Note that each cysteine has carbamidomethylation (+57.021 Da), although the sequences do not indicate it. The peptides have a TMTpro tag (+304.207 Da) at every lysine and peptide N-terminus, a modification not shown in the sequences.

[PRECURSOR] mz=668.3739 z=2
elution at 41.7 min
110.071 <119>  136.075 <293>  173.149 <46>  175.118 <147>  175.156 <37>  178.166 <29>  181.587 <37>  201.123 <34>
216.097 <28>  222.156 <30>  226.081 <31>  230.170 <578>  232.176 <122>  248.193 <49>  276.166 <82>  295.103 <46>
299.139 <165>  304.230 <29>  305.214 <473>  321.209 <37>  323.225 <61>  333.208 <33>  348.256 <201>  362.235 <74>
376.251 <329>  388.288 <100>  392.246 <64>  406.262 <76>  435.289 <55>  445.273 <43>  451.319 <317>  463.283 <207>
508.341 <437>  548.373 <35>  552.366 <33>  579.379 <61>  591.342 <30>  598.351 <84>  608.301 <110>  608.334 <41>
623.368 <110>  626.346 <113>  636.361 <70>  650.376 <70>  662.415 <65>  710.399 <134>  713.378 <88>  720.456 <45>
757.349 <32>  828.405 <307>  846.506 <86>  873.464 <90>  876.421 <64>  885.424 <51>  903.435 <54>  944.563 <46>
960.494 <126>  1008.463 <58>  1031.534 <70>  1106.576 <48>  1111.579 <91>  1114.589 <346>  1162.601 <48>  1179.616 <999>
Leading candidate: ASYSDGK 99%
Precursor mass error: +0.4 ppm; Explained intensity: 44%; Bond coverage: 6 of 6; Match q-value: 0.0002; Protein match: DNA mismatch repair protein Mlh1 (Mlh1, Q9JK91); Protein positions: 128-134; Organism: Mus musculus
Assigned peaks: 305.21 tag ion; 508.34 y2; 376.25 b1; 451.32 y1; 828.41 b5; 136.08 imm Y; 463.28 b2; 348.26 a1; 710.40 y4; 960.49 y6; 626.35 b3; 623.37 y3; 873.46 y5; 713.38 b4; 598.35 a3; 435.29 a2; 885.42 b6; 445.27 b2-H2O; 608.33 b3-H2O

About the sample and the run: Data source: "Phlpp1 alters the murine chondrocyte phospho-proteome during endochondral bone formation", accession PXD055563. The sample analysed here came from Mus musculus. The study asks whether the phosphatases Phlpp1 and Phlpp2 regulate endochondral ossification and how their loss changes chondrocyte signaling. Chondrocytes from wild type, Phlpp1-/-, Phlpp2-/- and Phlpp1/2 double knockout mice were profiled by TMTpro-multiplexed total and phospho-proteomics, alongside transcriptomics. Sample conditions: material: chondrocytes; extract: total protein (unenriched); fraction: 03. Protein digestion was performed with trypsin. Instrument for these spectra: Orbitrap Fusion Lumos.